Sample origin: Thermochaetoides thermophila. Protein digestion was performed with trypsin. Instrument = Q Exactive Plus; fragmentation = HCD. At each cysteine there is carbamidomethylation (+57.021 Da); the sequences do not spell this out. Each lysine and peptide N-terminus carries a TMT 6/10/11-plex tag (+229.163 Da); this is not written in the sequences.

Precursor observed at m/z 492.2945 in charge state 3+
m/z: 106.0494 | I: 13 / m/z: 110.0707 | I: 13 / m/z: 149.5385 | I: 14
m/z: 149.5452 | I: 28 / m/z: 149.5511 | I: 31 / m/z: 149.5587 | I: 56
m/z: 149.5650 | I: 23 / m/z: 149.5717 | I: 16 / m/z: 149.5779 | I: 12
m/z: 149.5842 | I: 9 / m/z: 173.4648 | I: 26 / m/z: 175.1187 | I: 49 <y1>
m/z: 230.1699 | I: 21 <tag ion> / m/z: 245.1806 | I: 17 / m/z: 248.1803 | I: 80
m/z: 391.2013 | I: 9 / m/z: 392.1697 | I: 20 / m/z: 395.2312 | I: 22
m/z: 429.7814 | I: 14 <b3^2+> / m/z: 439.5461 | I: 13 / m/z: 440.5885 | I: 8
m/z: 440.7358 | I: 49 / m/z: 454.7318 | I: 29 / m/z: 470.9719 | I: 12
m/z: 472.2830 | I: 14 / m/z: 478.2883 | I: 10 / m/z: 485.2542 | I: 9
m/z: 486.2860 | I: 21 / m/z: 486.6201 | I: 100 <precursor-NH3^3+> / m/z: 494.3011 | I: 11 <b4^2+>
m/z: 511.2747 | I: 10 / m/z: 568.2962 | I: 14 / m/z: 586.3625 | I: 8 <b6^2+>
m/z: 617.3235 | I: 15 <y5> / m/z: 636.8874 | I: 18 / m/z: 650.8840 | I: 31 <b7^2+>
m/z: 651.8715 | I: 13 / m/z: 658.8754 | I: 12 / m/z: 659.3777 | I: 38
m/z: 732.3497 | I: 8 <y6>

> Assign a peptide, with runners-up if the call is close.
KRDEIAER
Chance of being right: 0.98
Could also be: none

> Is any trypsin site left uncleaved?
2 left uncut: after K1 and R2.